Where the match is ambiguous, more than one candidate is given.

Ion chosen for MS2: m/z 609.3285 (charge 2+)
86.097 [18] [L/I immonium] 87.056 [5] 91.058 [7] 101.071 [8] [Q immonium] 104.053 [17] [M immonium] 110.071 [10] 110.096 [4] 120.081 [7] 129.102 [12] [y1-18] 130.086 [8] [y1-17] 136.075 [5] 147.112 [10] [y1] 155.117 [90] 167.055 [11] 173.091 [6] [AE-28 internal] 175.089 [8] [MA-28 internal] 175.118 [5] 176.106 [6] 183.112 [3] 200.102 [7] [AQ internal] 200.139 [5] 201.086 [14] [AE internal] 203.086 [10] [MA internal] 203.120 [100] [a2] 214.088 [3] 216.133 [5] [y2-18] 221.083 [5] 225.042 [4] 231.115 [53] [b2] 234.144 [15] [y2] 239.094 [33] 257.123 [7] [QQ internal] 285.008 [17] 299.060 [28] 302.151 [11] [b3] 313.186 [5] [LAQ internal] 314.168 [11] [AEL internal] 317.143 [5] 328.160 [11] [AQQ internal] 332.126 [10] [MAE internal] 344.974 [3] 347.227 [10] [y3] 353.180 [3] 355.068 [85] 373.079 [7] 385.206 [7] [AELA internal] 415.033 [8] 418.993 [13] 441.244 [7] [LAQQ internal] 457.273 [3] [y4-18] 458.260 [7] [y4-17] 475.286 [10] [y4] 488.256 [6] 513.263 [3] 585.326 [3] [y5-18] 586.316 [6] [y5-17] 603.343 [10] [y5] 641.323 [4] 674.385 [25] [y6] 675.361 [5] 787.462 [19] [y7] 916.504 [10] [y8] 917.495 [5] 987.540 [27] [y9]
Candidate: VMAELAQQLSK
Confidence in the match: almost certain
Modified residues: none | Error: -5.0 ppm | Matched intensity: 55% | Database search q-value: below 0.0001 | Species: Nitrospira moscoviensis | Precursor neutral mass: 1216.642 Da

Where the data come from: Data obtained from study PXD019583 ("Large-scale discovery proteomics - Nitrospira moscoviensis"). Taxonomy: Nitrospira moscoviensis. Conditions of this sample: run type: fraction series; strain: M-1; genome: NZ_CP011801.1; material: cells; medium: NOB mineral salts medium with nitrite; setting: membrane bioreactor, steady state; extract: soluble protein fraction, high pH reversed-phase fractionated; fraction: high pH fraction 6. For digestion, trypsin was used. Acquisition was done on Q Exactive.